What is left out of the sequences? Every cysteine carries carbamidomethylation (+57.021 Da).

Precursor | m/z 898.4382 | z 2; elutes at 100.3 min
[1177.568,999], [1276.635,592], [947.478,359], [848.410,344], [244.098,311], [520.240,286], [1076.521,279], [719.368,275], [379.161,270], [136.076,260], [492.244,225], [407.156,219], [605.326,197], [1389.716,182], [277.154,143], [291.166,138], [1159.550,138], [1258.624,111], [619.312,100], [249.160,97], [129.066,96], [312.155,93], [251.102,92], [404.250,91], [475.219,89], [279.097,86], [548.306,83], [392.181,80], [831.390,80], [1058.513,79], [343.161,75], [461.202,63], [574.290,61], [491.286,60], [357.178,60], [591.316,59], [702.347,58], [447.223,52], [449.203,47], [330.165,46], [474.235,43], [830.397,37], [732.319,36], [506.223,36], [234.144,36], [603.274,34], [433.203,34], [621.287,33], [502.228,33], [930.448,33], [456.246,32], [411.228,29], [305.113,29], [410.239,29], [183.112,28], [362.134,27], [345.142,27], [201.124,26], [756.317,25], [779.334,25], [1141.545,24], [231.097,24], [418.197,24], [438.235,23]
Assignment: GADYLVTEVENGGSLGSK
How sure: 0.99
Molecular formula: C76H122N20O30 | Bonds covered: 14 of 17 | Precursor neutral mass: 1794.862 Da | Residues whose order the peaks leave open: G1-A2, D3-Y4, S17-K18
Explained peaks: b2 = 129.07 | Y immonium = 136.08 | int VT-H2O = 183.11 | int VT = 201.12 | int TE = 231.10 | y2 = 234.14 | int YL-CO = 249.16 | int DY-CO = 251.10 | int YL = 277.15 | int DY = 279.10 | y3 = 291.17 | int VTE-H2O = 312.16 | int VTE = 330.17 | int VEN = 343.16 | a4 = 379.16 | int DYL = 392.18 | y4 = 404.25 | b4 = 407.16 | y5 = 491.29 | a5 = 492.24 | b5-H2O = 502.23 | b5 = 520.24 | y6 = 548.31 | a6 = 591.32 | y7 = 605.33 | b6 = 619.31 | b7-H2O = 702.35 | y8 = 719.37 | y9-H2O = 830.40 | b8-H2O = 831.39 | y9 = 848.41 | b9-H2O = 930.45 | y10 = 947.48 | y11-H2O = 1058.51 | y11 = 1076.52 | y12-H2O = 1159.55 | y12 = 1177.57 | y13-H2O = 1258.62 | y13 = 1276.64 | y14 = 1389.72

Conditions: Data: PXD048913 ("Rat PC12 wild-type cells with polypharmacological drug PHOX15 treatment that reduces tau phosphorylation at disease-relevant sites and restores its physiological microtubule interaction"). Sample source (organism): Rattus norvegicus. The proteins had been digested by trypsin. Tandem mass spectra were obtained on Q Exactive.